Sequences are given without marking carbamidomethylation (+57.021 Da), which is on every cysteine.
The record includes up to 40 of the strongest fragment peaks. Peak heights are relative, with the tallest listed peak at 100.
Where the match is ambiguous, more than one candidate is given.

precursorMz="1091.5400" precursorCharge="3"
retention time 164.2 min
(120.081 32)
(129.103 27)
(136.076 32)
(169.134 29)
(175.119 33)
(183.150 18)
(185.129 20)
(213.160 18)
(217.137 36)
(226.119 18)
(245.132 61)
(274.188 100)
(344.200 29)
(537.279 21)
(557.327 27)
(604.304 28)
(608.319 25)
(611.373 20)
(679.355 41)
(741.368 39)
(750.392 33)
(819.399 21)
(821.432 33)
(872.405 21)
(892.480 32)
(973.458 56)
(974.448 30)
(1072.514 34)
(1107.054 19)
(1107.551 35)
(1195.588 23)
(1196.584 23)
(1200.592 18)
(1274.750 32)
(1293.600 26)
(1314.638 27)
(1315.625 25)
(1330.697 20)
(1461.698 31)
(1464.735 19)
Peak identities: 120.081 F immonium, 175.119 y1+, 217.137 a2+, 226.119 int(PQ), 245.132 b2+, 274.188 y2+, 344.200 b3+, 604.304 y5+, 741.368 y6+, 872.405 y7+, 973.458 y8+, 1072.514 y9+, 1107.054 y18++, 1107.551 y18++ isotope, 1200.592 y10+, 1314.638 y11+, 1461.698 y12+, 1464.735 y24++
Match: IMVMENVNKPQLWNIFNQVTMHSQDVR isolated at M+1
Confidence: tentative
Not ruled out: IMVMENVNKPQLWN(deam)IFNQVTMHSQDVR [speculative]; IMVMENVN(deam)KPQLWNIFNQVTMHSQDVR [speculative]; IMVMEN(deam)VNKPQLWNIFNQVTMHSQDVR [speculative]

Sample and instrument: Material from Homo sapiens was analysed. Recorded for this sample: run type: fraction series; strain: HEK293; material: cells; dose: 250 µg peptide; fraction: 06. Digestion enzyme: trypsin. How were the ions fragmented? By HCD.